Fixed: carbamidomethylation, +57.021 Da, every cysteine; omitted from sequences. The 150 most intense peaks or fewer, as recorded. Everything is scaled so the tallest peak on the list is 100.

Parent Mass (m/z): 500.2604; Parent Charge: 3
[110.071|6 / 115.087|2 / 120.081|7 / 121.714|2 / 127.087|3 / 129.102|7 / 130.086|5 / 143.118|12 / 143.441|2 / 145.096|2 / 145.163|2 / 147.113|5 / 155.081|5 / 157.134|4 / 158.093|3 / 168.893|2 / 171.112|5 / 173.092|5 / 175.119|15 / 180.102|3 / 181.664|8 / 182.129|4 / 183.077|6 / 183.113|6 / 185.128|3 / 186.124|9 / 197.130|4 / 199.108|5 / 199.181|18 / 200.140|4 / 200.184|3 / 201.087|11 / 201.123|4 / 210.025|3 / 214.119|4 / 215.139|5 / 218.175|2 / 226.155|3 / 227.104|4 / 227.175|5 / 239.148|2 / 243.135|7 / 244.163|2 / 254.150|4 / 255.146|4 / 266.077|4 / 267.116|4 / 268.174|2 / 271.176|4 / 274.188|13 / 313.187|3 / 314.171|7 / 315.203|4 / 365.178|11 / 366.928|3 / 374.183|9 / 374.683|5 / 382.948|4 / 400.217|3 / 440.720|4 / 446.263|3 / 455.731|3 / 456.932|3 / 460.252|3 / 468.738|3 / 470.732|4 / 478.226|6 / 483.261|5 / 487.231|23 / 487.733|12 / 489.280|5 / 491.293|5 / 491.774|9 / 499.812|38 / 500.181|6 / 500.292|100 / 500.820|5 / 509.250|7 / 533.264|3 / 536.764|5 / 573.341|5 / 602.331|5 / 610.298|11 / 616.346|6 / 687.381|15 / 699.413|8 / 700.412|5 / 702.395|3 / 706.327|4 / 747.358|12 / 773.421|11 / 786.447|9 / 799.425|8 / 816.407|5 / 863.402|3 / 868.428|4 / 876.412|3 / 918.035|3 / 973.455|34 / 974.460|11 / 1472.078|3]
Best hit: IIEAVPEHTGGGYR
Reliability: 99%
Close rivals: none in contention
Mods: none
Error: +1.2 ppm
Matched intensity: 28%
Cleavages seen: 7 of 13
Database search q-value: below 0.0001
Protein: HTH hxlR-type domain-containing protein (Rv1725c, P71983)
Taxon: Mycobacterium tuberculosis
Precursor neutral mass: 1497.759 Da
Peak labels: 110.07 = immonium H, 158.09 = y1-NH3, 175.12 = y1, 199.18 = a2, 200.18 = a2+i, 227.18 = b2, 314.17 = int(IEA), 365.18 = y7-H2O(2+), 374.18 = y7(2+), 374.68 = y7(2+)+i, 478.23 = y9-H2O(2+), 487.23 = y9(2+), 487.73 = y9(2+)+i, 509.25 = y5, 536.76 = y10(2+), 610.30 = y6, 747.36 = y7, 973.46 = y9, 974.46 = y9+i

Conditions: The analysed material came from Mycobacterium tuberculosis H37Rv. Proteins were cut into peptides with trypsin. Instrument used: Orbitrap Eclipse.